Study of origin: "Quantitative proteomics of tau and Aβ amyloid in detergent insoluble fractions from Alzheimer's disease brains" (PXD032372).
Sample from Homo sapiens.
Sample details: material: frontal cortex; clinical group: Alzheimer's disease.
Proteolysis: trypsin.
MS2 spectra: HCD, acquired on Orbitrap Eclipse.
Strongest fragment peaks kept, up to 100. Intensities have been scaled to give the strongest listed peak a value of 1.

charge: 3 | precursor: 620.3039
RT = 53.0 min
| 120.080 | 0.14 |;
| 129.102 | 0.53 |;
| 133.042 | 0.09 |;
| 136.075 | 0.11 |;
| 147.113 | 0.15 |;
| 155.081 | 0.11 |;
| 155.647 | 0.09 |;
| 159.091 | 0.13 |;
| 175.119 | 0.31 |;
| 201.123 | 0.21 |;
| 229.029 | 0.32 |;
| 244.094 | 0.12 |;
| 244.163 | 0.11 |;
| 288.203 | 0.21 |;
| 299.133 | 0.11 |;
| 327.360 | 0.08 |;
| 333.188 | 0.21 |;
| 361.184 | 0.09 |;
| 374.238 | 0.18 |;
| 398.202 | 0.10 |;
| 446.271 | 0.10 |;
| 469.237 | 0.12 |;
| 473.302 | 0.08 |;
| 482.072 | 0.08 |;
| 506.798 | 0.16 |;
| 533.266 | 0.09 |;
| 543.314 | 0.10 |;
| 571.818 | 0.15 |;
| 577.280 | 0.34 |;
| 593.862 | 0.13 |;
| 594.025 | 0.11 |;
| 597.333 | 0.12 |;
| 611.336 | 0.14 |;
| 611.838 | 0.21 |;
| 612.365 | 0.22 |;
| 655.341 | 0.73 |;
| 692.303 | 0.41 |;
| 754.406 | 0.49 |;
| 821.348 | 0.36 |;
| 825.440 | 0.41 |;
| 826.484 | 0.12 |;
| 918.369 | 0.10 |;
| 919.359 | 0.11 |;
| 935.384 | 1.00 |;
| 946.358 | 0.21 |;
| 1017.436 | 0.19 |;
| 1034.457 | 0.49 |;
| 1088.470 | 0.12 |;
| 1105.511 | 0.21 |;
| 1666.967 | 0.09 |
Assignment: DLKPSNVAVNEDC(+57.02)ELR
Estimated probability: 0.99
Mods: carbamidomethylation on C13
Cleavages seen: 9 of 15
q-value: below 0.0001
Protein's organism: Homo sapiens
Order not fixed by the main ion series: D1-N6, C13-E14
Peaks accounted for: imm C(cam) 133.042; y1 175.119; a2 201.123; int NE 244.094; y2 288.203; int PSN 299.133; int PSNV 398.202; int PSNVA 469.237; y4 577.280; b6 655.341; y5 692.303; b7 754.406; y6 821.348; b8 825.440; y7-NH3 918.369; y7 935.384; y8-NH3 1017.436; y8 1034.457; y9-NH3 1088.470; y9 1105.511